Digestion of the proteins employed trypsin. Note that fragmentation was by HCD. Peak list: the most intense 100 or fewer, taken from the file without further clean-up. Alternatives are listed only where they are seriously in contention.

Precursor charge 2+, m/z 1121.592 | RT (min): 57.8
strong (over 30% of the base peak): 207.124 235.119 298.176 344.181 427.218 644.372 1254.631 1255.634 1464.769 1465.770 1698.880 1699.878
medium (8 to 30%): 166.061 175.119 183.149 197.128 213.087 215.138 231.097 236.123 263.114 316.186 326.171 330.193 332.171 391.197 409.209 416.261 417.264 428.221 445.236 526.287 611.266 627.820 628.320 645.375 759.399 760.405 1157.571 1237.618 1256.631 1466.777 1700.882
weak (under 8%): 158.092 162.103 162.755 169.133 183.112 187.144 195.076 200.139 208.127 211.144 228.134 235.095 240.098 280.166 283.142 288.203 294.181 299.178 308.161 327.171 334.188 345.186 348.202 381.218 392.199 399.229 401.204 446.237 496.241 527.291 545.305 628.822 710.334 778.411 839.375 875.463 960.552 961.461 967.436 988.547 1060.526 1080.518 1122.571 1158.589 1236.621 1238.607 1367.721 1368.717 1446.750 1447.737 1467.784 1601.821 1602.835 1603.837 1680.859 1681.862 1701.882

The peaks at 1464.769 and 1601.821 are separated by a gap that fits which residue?
Delta = 137.052; match: histidine (H) (residue mass 137.059).

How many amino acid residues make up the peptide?
It has 20 residues.

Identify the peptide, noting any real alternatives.
[Acetyl]-STLTVPHPLPPVSDDVEQLR, very high

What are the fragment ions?
427.22 b4-H2O, 235.12 int PH, 1464.77 y13, 1254.63 y11, 1465.77 y13+i, 1699.88 y15+i, 1698.88 y15, 207.12 int PH-CO, 1255.63 y11+i, 644.37 y5, 298.18 int TVP, 344.18 b3, 213.09 b2-H2O, 627.82 y11²⁺, 759.40 y6, 526.29 b5-H2O, 175.12 y1, 1466.78 y13+2i, 428.22 b4-H2O+i, 326.17 b3-H2O, 628.32 y11²⁺+i, 316.19 a3, 1700.88 y15+2i, 231.10 b2, 416.26 y3, 1256.63 y11+2i, 645.38 y5+i, 760.41 y6+i, 183.15 int PL-CO, 197.13 int VP, 236.12 int PH+i, 1157.57 y10, 332.17 int PHP, 611.27 int PPVSDD, 215.14 int TL, 1601.82 y14, 527.29 y4-H2O, 187.14 int TL-CO, 628.82 y11²⁺+2i, 211.14 int PL, 158.09 y1-NH3, 288.20 y2, 1681.86 y15-NH3, 496.24 int PPVSD, 348.20 int HPL, 280.17 int TVP-H2O, 294.18 int PPV, 299.18 int TVP+i, 169.13 int VP-CO, 1367.72 y12, 334.19 int VPH, 545.31 y4, 1447.74 y13-NH3, 345.19 b3+i, 961.46 y8, 1236.62 y11-H2O, 327.17 b3-H2O+i, 1602.84 y14+i, 1368.72 y12+i, 1603.84 y14+2i, 988.55 b9, 1701.88 y15+3i, 778.41 b7, 208.13 int PH-CO+i, 1467.78 y13+3i, 1446.75 y13-H2O, 960.55 a9, 1680.86 y15-H2O, 875.46 b8, 1060.53 y9

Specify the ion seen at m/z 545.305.
m/z 545.305 is labelled y4, which refers to the last 4 residues (EQLR), charge 1+.

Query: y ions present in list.
y1, y2, y3, y4, y5, y6, y8, y9, y10, y11, y12, y13, y14 and y15.